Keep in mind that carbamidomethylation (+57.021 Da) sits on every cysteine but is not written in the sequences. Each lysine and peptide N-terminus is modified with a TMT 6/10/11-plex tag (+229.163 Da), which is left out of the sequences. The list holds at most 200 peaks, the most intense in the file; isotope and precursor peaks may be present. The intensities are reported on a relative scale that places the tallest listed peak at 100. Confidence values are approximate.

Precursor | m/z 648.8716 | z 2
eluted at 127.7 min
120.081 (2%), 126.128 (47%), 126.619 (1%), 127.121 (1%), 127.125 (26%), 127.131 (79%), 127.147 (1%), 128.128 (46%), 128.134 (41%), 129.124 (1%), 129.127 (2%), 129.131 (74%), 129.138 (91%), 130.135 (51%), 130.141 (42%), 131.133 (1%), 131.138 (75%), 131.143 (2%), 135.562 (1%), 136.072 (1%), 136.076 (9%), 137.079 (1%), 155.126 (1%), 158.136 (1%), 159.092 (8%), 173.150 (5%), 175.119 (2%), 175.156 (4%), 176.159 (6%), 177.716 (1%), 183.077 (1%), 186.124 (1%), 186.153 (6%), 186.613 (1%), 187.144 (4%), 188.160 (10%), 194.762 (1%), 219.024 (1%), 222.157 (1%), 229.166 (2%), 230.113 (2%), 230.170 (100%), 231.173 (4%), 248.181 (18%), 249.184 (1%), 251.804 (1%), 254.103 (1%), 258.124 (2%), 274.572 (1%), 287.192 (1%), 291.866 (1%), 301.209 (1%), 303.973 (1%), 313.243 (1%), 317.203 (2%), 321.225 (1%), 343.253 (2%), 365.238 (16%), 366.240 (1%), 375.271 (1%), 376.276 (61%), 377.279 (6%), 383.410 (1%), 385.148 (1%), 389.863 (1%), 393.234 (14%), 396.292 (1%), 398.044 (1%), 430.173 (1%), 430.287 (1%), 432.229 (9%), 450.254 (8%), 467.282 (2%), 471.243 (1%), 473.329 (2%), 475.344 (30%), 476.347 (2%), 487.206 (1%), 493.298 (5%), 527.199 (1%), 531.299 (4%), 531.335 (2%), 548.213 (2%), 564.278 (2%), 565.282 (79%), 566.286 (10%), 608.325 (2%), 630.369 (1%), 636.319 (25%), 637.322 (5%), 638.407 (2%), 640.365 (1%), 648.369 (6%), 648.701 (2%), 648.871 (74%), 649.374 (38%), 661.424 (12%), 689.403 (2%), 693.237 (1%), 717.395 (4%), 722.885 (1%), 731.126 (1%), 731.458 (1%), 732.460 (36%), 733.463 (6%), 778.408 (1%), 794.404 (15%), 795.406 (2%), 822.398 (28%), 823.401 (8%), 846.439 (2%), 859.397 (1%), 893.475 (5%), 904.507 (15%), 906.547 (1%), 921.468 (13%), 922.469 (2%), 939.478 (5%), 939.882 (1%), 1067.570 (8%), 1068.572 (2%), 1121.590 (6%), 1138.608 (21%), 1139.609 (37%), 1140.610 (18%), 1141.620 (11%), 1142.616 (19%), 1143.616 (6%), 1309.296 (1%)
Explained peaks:
| m/z | ion |
|---|---|
| 126.128 | reporter |
| 127.121 | reporter |
| 127.125 | reporter |
| 127.131 | reporter |
| 128.128 | reporter |
| 128.134 | reporter |
| 129.124 | reporter |
| 129.127 | reporter |
| 129.131 | reporter |
| 129.138 | reporter |
| 130.135 | reporter |
| 130.141 | reporter |
| 131.133 | reporter |
| 131.138 | reporter |
| 131.143 | reporter |
| 136.076 | imm(Y) |
| 137.079 | imm(Y)+i |
| 159.092 | imm(W) |
| 230.170 | intact tag |
| 231.173 | intact tag+i |
| 258.124 | internal-AW |
| 365.238 | a1 |
| 366.240 | a1+i |
| 376.276 | y1 |
| 377.279 | y1+i |
| 393.234 | b1 |
| 430.173 | internal-GDAW |
| 450.254 | b2 |
| 475.344 | y2 |
| 476.347 | y2+i |
| 565.282 | b3 |
| 566.286 | b3+i |
| 608.325 | a4 |
| 636.319 | b4 |
| 637.322 | b4+i |
| 648.871 | parent^2 |
| 649.374 | parent^2+i |
| 661.424 | y3 |
| 732.460 | y4 |
| 733.463 | y4+i |
| 794.404 | a5 |
| 795.406 | a5+i |
| 822.398 | b5 |
| 823.401 | b5+i |
| 893.475 | a6 |
| 904.507 | y6 |
| 921.468 | b6 |
| 922.469 | b6+i |
Best hit: YGDAWVK
Match confidence: 0.99
Intensity explained: 81% | Cleavages seen: 6 of 6 | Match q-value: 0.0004 | Source protein: Acetyl-coenzyme A synthetase 2-like, mitochondrial (ACSS1, Q9NUB1) | Residues: 397-403 | Organism: Homo sapiens | Measured neutral mass: 1295.729 Da | Residues whose order the peaks leave open: none

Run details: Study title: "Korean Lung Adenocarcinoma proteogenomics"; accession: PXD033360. This one is from Homo sapiens. Conditions of this sample: material: lung tissue; clinical group: never-smoker lung adenocarcinoma without EGFR or ALK alteration; extract: tryptic peptides, high-pH reversed-phase fraction, global proteome; fraction: 5. Protease for the digest: trypsin. Acquired on Q Exactive with HCD.